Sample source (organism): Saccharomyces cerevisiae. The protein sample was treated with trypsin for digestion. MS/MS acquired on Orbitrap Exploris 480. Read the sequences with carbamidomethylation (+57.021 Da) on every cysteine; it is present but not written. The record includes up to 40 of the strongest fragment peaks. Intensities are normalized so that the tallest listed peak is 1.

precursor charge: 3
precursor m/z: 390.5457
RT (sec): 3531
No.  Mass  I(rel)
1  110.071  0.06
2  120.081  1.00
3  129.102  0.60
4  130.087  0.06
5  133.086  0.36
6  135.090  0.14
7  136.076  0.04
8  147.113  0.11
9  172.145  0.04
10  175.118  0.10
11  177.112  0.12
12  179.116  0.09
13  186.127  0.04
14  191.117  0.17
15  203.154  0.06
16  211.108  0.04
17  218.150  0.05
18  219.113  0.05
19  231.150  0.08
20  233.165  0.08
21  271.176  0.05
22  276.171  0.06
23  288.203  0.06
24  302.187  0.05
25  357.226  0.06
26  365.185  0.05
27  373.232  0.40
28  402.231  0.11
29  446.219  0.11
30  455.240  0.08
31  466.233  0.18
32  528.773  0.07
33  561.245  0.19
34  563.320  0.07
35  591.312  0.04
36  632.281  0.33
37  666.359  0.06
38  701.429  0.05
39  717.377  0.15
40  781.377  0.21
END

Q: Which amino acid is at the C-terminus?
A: It is lysine (K).

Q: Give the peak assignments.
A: 147.113 [y1+ +K], 218.150 [y2+ +A], 365.185 [y3+ +M(ox)], 466.233 [y4+ +T], 781.377 [y7+ +DSI], 455.240 [y8++ +K], 528.773 [y9++ +F], 591.312 [b5+], 129.102 [y1-H2O+], 130.087 [y1-NH3+], 717.377 [y7-CH4SO+], 186.127 [b3-H2O++], 233.165 [a2+], 563.320 [a5+], 120.081 [F immonium]

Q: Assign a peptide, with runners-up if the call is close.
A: LFKDSITM(ox)AK
Confidence in the match: 0.99

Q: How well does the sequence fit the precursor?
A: Referenced to the computed m/z of 390.5460, the error is -0.8 ppm.

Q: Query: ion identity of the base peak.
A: m/z 120.081 corresponds to F immonium, i.e. the immonium ion of phenylalanine.

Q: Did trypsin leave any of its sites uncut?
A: 1 found, after K3.

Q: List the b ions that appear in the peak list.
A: b5.